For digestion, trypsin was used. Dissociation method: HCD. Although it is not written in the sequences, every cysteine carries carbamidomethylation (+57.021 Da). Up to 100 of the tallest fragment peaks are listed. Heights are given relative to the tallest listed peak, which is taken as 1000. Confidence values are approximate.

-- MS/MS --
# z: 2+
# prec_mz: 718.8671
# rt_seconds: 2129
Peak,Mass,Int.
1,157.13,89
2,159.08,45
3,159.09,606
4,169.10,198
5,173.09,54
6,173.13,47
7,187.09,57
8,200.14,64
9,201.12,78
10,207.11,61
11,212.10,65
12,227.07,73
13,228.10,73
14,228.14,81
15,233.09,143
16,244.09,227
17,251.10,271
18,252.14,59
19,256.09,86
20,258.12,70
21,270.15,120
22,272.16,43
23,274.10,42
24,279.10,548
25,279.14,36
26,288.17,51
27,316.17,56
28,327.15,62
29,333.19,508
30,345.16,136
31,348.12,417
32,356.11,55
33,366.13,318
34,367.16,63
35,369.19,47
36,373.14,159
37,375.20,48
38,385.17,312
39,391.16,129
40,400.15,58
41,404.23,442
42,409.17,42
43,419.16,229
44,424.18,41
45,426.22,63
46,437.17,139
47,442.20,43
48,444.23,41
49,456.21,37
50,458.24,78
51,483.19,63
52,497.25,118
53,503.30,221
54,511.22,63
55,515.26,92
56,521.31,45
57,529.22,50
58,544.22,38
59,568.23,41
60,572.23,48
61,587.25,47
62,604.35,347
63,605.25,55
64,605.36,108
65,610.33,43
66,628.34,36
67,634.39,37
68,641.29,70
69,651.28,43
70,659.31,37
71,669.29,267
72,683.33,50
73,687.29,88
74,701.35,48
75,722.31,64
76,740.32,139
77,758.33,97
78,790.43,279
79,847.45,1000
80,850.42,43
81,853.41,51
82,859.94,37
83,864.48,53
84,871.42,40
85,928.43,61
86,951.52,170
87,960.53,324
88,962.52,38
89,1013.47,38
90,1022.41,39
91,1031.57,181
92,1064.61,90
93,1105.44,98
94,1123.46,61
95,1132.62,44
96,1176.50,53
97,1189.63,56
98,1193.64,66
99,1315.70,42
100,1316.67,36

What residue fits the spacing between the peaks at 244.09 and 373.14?
The gap amounts to 129.05; the matching residue is glutamate (E) at residue mass 129.04.

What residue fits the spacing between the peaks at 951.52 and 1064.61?
Observed difference: 113.09. Matching residue: leucine or isoleucine (L/I). Residue mass: 113.08.

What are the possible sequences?
* DQELSTELNLFK (prob. 99%)

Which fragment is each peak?
521.31 → y4
634.39 → y5
864.48 → y7
951.52 → y8
1064.61 → y9
1193.64 → y10
244.09 → b2
373.14 → b3
847.45 → y7-NH3
227.07 → b2-NH3
356.11 → b3-NH3
Probable second peptide in the scan: YDSAPATDGSGTALGWTVAWK, 3+, precursor 718.68. Ions: b2 279.10, y2 333.19, b3 366.13, y3 404.23, b4 437.17, y4 503.30, y5 604.35, y6 790.43, y8 960.53, b11 1022.41, y9 1031.57, b12 1123.46, y10 1132.62